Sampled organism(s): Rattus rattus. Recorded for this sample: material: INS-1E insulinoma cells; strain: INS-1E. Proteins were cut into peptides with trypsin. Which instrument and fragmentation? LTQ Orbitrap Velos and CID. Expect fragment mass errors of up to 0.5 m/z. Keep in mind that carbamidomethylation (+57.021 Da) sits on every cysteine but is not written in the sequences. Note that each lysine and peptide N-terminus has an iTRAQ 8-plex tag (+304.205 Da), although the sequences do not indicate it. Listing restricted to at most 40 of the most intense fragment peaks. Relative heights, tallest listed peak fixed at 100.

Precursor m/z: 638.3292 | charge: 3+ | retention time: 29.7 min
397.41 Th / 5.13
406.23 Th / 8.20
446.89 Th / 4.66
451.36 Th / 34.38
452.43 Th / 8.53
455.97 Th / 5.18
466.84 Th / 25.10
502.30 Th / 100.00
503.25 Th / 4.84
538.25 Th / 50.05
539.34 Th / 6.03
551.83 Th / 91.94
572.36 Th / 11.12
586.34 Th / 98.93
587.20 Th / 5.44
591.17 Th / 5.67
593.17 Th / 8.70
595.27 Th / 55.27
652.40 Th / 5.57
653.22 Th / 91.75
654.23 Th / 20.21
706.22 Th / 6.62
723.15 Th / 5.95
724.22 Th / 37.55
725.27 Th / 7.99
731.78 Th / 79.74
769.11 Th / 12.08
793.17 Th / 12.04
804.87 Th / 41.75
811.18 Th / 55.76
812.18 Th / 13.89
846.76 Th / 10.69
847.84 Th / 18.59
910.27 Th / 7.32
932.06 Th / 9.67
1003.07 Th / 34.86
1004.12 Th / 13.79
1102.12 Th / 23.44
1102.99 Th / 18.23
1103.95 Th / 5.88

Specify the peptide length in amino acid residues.
Residue count: 12.

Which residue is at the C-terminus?
Lysine [K].

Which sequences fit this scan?
DTTM[Oxidation]YAVSADSK
Chance of being right: 99%

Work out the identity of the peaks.
y1 (451.36), y2 (538.25), y3 (653.22), y4 (724.22), y5 (811.18), y5(2+) (406.23), y6 (910.27), y6(2+) (455.97), y8(2+) (572.36), b4 (769.11), b5 (932.06), b6 (1003.07), b6(2+) (502.30), b7 (1102.12), b7(2+) (551.83), b8(2+) (595.27), b11(2+) (731.78), y4-H2O (706.22), y5-H2O (793.17), b8-H2O(2+) (586.34), y1 M+1 (452.43), y2 M+1 (539.34), y3 M+1 (654.23), y4 M+1 (725.27), y5 M+1 (812.18), b6 M+1 (1004.12), b7 M+1 (1102.99)

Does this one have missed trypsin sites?
No, none.